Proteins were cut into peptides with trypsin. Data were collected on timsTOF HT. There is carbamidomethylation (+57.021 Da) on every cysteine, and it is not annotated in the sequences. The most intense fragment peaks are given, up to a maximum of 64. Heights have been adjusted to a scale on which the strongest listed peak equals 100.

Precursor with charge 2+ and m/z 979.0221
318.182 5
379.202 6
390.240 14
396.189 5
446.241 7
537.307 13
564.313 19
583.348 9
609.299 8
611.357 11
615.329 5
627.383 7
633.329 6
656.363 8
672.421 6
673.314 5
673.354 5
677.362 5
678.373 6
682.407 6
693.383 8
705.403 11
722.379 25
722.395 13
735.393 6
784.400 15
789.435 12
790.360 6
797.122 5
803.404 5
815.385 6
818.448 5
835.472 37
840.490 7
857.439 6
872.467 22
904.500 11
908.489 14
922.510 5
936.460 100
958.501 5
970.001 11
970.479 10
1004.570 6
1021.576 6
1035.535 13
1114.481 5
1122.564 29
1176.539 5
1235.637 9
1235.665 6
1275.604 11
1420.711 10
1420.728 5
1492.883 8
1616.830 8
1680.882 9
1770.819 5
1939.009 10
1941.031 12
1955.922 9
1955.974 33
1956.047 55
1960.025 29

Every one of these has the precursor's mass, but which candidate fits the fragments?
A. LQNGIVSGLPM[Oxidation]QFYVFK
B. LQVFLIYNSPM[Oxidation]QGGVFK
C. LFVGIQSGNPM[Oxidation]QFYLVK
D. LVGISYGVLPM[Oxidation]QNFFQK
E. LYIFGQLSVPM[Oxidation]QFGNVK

Answer E: LYIFGQLSVPM[Oxidation]QFGNVK.

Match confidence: 0.99
Peak annotations:
- y5, 564.313
- y8, 936.460
- y9, 1035.535
- y10, 1122.564
- y11, 1235.637
- y13, 1420.728
- y14^2, 784.400
- y15, 1680.882
- b3, 390.240
- b4, 537.307
- b6, 722.395
- b7, 835.472
- b8, 922.510
- b9, 1021.576
- y8-CH4SO, 872.467
- y12-H2O^2, 673.354
- b7-NH3, 818.448
- b8-H2O, 904.500
- precursor-H2O^2, 970.001
- int(IFG), 318.182
- int(IFGQ), 446.241